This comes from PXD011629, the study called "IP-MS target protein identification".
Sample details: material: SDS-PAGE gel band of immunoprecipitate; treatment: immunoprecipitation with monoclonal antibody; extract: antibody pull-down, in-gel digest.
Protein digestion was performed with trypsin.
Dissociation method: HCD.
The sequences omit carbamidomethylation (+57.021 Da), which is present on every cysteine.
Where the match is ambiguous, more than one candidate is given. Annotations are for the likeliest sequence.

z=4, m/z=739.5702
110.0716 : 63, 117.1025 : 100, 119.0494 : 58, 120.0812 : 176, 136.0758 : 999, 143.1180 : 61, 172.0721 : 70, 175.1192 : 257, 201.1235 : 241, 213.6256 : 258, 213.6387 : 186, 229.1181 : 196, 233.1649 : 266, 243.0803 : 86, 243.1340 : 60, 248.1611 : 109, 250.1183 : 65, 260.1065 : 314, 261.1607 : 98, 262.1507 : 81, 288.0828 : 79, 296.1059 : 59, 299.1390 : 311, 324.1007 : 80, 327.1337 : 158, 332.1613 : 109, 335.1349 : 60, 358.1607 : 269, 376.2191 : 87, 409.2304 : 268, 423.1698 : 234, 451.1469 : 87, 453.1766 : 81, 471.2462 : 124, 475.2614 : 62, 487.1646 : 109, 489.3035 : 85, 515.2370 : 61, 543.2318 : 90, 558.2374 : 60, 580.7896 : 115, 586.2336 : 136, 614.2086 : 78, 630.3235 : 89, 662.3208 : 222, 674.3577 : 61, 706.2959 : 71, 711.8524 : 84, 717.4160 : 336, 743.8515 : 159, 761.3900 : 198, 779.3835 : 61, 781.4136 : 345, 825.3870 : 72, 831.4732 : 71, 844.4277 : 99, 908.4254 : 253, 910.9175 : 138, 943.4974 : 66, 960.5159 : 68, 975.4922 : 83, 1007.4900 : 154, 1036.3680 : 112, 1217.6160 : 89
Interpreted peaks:
ion	m/z
imm(Y)	136.0758
y6	781.4136
y6-CH4SO	717.4160
b2	260.1065
y3	409.2304
y1	175.1192
b3	423.1698
y11 2+	662.3208
y12 2+	743.8515
y15 2+	910.9175
b4	586.2336
y10 2+	580.7896
b8	1036.3680
int. CYY	487.1646
y11-CH4SO 2+	630.3235
int. YDGD	451.1469
y12-CH4SO 2+	711.8524
y8	975.4922
int. DGD	288.0828
y13 2+	825.3870
imm(H)	110.0716
a4	558.2374
int. GNY	335.1349
Hits:
1. VCYYYDGDVGNYYYGQGHPM[+15.9949]KPHR [firm, 99%]
Modifications: oxidation on M20 | Formula: C133H179N35O39S2 | Calculated monoisotopic mass: 2954.2541 Da | Explained intensity: 47% | Bond coverage: 13 of 23 | Observed mass: 2954.252 Da | Order not fixed by the main ion series: V1-C2, Y5-D8, G10-N11, G15-Q16, G17-H18, P19-K21, P22-H23